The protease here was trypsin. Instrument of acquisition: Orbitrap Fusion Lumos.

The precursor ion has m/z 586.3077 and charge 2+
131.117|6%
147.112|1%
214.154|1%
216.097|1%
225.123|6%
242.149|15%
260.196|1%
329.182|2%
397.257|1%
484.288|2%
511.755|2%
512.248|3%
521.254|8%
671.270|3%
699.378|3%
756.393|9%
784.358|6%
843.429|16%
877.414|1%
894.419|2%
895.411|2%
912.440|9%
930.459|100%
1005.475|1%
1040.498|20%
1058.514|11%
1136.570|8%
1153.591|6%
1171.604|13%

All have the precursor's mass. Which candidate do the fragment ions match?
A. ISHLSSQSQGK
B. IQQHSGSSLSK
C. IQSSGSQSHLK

Result: C, IQSSGSQSHLK. Ion types: b and y; matched: 2 for A, 4 for B and 11 for C.

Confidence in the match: high
Ion assignments:
m/z 930.459: y9
m/z 1040.498: y10-H2O
m/z 843.429: y8
m/z 242.149: b2
m/z 1171.604: prec
m/z 1058.514: y10
m/z 912.440: y9-H2O
m/z 756.393: y7
m/z 521.254: y10-NH3^2
m/z 225.123: b2-NH3
m/z 699.378: y6
m/z 484.288: y4
m/z 894.419: b9-H2O
m/z 329.182: b3
m/z 260.196: y2
m/z 397.257: y3
m/z 147.112: y1
m/z 214.154: a2
m/z 216.097: int(QS)